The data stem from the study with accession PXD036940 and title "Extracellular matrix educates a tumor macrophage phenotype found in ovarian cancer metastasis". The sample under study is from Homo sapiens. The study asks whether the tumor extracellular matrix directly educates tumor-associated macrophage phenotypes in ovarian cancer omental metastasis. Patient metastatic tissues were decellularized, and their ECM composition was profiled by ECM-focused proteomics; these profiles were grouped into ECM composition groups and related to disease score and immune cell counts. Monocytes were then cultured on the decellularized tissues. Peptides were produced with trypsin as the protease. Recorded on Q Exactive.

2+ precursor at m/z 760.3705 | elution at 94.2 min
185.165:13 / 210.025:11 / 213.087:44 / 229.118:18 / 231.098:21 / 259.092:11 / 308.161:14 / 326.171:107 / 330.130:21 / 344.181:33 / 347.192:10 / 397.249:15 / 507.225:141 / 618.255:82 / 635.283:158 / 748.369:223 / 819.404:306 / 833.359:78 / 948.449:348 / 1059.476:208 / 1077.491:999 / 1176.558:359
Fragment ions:
m/z 347.192: y3
m/z 507.225: y4
m/z 635.283: y5
m/z 748.369: y6
m/z 819.404: y7
m/z 948.449: y8
m/z 1077.491: y9
m/z 1176.558: y10
m/z 231.098: b2
m/z 344.181: b3
m/z 618.255: y5-NH3
m/z 1059.476: y9-H2O
m/z 213.087: b2-H2O
m/z 326.171: b3-H2O
m/z 229.118: int VE
m/z 259.092: int EE
m/z 330.130: int EEA
Interpretation: ETLVEEAIQC(+57.02)AEK
Confidence: 99%
Modified residues: carbamidomethylation on C10
Calculated mass: 1518.7236 Da
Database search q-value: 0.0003
Protein match: Enoyl-CoA hydratase, mitochondrial (ECHS1, P30084)
Neutral mass: 1518.726 Da